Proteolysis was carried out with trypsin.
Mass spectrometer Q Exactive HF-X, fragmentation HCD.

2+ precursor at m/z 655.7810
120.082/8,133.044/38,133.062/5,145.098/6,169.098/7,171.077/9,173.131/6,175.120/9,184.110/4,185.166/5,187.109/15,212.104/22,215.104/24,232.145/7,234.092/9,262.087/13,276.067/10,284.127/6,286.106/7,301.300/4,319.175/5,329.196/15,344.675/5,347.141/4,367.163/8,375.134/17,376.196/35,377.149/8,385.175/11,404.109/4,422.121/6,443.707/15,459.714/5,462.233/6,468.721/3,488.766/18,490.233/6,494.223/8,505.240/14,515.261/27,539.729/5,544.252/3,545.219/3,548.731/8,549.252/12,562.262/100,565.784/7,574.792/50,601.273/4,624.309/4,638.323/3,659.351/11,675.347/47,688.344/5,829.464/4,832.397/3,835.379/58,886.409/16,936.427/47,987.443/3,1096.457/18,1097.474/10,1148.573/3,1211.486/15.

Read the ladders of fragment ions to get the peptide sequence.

Neutral mass 1309.547 Da (precursor m/z 655.7810, 2+).

y ions in order from the C-terminus, measured from water plus a proton (19.018):
y1 175.120: +156.102 = R
y2 232.145: +57.025 = G
y3 319.175: +87.030 = S
y4 376.196: +57.021 = G
y5 505.240: +129.044 = E
y6 562.262: +57.022 = G
y7 675.347: +113.085 = L/I
y8 835.379: +160.032 = C(+57.02)
y9 936.427: +101.048 = T
y10 1096.457: +160.030 = C(+57.02)
y11 1211.486: +115.029 = D
Last y ion to MH+: 99.07 = V

Start at 1.007 (a proton) and follow the b series from the N-terminus:
b2 215.104: +214.097 = a gap that may be D + V (this step gives no order)
b3 375.134: +160.030 = C(+57.02)

The peptide VDC[+57.0215]TC[+57.0215]LGEGSGR is the match, with a theoretical mass of 1309.539 Da. The mass differences alone cannot distinguish L from I.

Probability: 0.99
Peak assignments: 133.044: C(cam) immonium, 175.120: y1, 187.109: a2, 215.104: b2, 232.145: y2, 234.092: int(C[+57.0215]T-CO), 262.087: int(C[+57.0215]T), 276.067: int(DC[+57.0215]), 319.175: y3, 347.141: a3, 375.134: b3, 376.196: y4, 404.109: int(C[+57.0215]TC[+57.0215]-H2O), 422.121: int(C[+57.0215]TC[+57.0215]), 459.714: y9-H2O++, 468.721: y9++, 505.240: y5, 539.729: y10-H2O++, 544.252: y6-H2O, 548.731: y10++, 562.262: y6, 675.347: y7, 835.379: y8, 936.427: y9, 1096.457: y10, 1211.486: y11